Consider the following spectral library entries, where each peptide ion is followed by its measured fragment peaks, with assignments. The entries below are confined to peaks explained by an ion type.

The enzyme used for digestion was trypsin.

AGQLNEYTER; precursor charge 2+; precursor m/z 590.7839
129.066 410 b2
136.076 248 Imm-Y
158.093 124 y1-NH3
175.119 716 y1
186.088 359 internal-GQ
244.091 131 internal-NE
257.123 594 b3
304.164 181 y2
405.210 342 y3
518.249 140 y8-NH3++
568.274 501 y4
697.316 412 y5
794.327 159 y6-NH3
811.356 999 y6
924.438 708 y7
Confidence in the match: very strong

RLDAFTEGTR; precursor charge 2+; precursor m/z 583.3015
120.081 237 Imm-F
157.108 279 y1-H2O
158.093 391 y1-NH3
159.075 111 internal-GT
175.119 781 y1
259.141 124 y2-NH3
316.161 211 y3-NH3
333.189 627 y3
368.191 162 b3-NH3
385.220 775 b3
563.277 133 y5
574.291 185 precursor-H2O++
574.789 999 precursor-NH3++
603.326 189 b5
704.373 147 b6
710.354 98 y6
781.385 792 y7
805.418 155 a7
833.417 382 b7
878.394 111 y8-H2O
890.437 172 b8
896.406 450 y8
1009.497 329 y9
Confidence in the match: very strong

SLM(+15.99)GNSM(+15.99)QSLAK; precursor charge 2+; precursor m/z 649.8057
129.102 305 y1-H2O
130.087 190 y1-NH3
147.113 296 y1
173.129 999 a2
200.139 75 y2-H2O
201.123 314 b2
218.150 385 y2
284.161 98 b3-CH4SO
319.107 77 internal-M(+15.99)GN
331.234 85 y3
348.158 122 b3
418.268 189 y4
517.754 96 y10-CH4SO++
529.298 69 y5-NH3
541.240 51 y10-NH3++
546.325 70 y5
549.749 55 y10++
629.359 54 y6-CH4SO
716.394 145 y7-CH4SO
780.393 99 y7
887.458 287 y9-CH4SO
951.461 250 y9
1034.501 143 y10-CH4SO
Confidence in the match: very strong